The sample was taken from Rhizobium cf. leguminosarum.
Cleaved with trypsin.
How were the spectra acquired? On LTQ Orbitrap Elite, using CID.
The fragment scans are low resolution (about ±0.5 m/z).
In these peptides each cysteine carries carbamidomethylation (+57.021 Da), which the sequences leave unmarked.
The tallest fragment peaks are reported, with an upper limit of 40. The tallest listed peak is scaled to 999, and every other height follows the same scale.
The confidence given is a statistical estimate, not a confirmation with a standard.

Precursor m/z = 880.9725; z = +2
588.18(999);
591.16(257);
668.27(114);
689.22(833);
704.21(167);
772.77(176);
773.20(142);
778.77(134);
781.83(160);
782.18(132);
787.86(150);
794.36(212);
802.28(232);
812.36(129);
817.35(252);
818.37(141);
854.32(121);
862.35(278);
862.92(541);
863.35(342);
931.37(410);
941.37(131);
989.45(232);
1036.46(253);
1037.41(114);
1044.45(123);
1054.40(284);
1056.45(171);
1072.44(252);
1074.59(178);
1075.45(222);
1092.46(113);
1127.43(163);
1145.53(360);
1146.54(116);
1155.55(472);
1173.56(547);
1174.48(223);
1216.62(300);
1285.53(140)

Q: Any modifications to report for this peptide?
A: No reportable modification.

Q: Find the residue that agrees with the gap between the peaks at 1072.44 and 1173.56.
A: Spacing 101.12 -> threonine (T), residue mass 101.05.

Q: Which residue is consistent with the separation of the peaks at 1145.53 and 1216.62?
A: Observed difference: 71.09. Matching residue: alanine (A). Residue mass: 71.04.

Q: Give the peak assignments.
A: y5 (588.18); y6 (689.22); y15++ (787.86); y7 (802.28); b9-H2O (812.36); y8 (931.37); b10-H2O (941.37); y9 (1044.45); b11-H2O (1054.40); b11 (1072.44); y10 (1145.53); y10 M+1 (1146.54); b12-H2O (1155.55); b12 (1173.56); b12 M+1 (1174.48); y11 (1216.62)

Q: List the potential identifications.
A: SVVGTTATLELTPDQTK
Match confidence: strong

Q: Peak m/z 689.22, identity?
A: Peak m/z 689.22 -> y6: the last 6 residues (TPDQTK), charge 1+.

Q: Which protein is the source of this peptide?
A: Flp pilus assembly protein CpaB (A4A59_22935, A0A154IFT6, Rhizobium leguminosarum), residues 193 to 209; it is shared, with other genes numbering 10.

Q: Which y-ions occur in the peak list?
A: y5, y6, y7, y8, y9, y10, y11 and y15.

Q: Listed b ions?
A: b11 and b12.